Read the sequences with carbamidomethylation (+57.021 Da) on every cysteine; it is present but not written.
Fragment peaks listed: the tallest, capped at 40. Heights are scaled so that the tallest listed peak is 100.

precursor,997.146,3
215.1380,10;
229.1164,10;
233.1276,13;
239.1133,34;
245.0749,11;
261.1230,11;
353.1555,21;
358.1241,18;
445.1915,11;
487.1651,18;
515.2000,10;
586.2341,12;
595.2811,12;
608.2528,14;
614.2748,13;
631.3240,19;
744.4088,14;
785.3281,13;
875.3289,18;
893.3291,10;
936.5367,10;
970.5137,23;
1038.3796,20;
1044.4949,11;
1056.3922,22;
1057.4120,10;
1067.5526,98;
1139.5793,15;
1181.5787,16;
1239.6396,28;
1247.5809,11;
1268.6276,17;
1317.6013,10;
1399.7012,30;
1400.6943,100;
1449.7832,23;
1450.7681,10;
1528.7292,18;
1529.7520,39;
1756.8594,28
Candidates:
* DPATEKFETLDITPYSNPPELPEVMR | 0.90
PTMs: none | Elemental formula: C133H205N31O45S | Calculated monoisotopic mass: 2988.4427 Da | Cleavages seen: 7 of 25 | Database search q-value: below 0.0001 | Order not shown by the fragments: D1-D11, I12-T13, P14-Y15, S16-N17, P19-E20, P22-R26
Interpreted peaks: {"631.32": "y5", "744.41": "y6", "970.51": "y8", "1067.55": "y9", "1268.63": "y11", "1528.73": "y13", "1247.58": "b11"}

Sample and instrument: The sample originates from Schistosoma mansoni. Experimental condition: material: male head; time: adult, 45 days after mouse infection; sex: male. The protease used was trypsin.